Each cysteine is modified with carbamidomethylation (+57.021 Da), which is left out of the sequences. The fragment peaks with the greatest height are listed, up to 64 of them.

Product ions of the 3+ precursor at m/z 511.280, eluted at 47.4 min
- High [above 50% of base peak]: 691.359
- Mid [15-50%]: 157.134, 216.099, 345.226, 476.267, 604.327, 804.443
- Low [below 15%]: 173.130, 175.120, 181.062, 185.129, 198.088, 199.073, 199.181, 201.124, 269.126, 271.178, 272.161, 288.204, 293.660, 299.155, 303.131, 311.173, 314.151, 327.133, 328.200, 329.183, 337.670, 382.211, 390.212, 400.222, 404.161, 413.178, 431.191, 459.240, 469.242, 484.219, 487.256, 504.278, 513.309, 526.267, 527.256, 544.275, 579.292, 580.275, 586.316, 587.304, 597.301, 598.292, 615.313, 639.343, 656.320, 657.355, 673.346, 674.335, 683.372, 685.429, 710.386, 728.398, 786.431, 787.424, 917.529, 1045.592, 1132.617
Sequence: ALSQSQLISQMGIR
Est. probability: 0.90
Mods: none
Formula: C64H114N20O21S
Matched intensity: 88%
Protein match: TOX high mobility group box family member 2 (TOX2, Q96NM4)
Protein positions: 179-192
Protein's organism: Homo sapiens
Precursor neutral mass: 1530.818 Da
Fragment ions: a2 (157.13), internal LS-CO (173.13), y1 (175.12), b2 (185.13), internal SQ-H2O (198.09), internal LS (201.12), internal SQ (216.10), y2-NH3 (271.18), b3 (272.16), y2 (288.20), internal SQS (303.13), internal LSQ-H2O (311.17), y3-NH3 (328.20), internal LSQ (329.18), y6-NH3++ (337.67), y3 (345.23), b4-H2O (382.21), b4 (400.22), internal SQMG (404.16), internal SQSQ (431.19), y4-NH3 (459.24), b5-H2O (469.24), y4 (476.27), b5 (487.26), y5-NH3 (587.30), b6-H2O (597.30), b6-NH3 (598.29), y5 (604.33), b6 (615.31), y6-H2O (673.35), y6-NH3 (674.34), y6 (691.36), b7-H2O (710.39), b7 (728.40), y7-H2O (786.43), y7-NH3 (787.42), y7 (804.44), y8 (917.53), y9 (1045.59), y10 (1132.62)

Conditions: The analysed material came from Homo sapiens. Peptides were fragmented with HCD.